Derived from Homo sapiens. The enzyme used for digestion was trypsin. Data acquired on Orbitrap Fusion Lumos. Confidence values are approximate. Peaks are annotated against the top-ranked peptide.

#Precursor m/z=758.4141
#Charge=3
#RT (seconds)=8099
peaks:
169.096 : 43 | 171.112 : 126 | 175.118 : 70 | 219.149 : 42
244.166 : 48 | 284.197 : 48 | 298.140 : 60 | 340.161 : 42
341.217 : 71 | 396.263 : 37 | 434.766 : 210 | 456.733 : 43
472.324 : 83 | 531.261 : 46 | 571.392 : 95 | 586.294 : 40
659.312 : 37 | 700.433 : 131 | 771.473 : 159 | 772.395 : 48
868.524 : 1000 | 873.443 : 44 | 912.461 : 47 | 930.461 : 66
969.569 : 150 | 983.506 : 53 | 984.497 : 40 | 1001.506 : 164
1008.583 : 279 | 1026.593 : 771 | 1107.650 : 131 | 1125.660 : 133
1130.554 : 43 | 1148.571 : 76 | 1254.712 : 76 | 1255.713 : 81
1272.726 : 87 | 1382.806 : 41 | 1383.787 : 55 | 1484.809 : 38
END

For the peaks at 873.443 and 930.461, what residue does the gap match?
A residue mass of 57.021, that of glycine (G), matches the observed gap of 57.018.

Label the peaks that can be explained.
175.118 [y1+]; 472.324 [y4+]; 571.392 [y5+]; 700.433 [y6+]; 771.473 [y7+]; 868.524 [y8+]; 434.766 [y8++]; 969.569 [y9+]; 1026.593 [y10+]; 1125.660 [y11+]; 1272.726 [y12+]; 171.112 [b2+]; 284.197 [b3+]; 341.217 [b4+]; 772.395 [b9+]; 873.443 [b10+]; 930.461 [b11+]; 1001.506 [b12+]; 1148.571 [b13+]; 1008.583 [y10-H2O+]; 1107.650 [y11-H2O+]; 1254.712 [y12-H2O+]; 1255.713 [y12-NH3+]; 1484.809 [y15-NH3+]; 912.461 [b11-H2O+]; 1130.554 [b13-H2O+]; 169.096 [internal PA]; 298.140 [internal PAE]

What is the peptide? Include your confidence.
AVIGMTAGATGAFVGTPAEVALIR [99%]

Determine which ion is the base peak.
Peak m/z 868.524 -> y8+: the last 8 residues (PAEVALIR), charge 1+.

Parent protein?
Mitochondrial 2-oxoglutarate/malate carrier protein (SLC25A11, Q02978), residues 123 to 146.

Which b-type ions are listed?
b2, b3, b4, b9, b10, b11, b12 and b13.

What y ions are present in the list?
y1, y4, y5, y6, y7, y8, y9, y10, y11 and y12.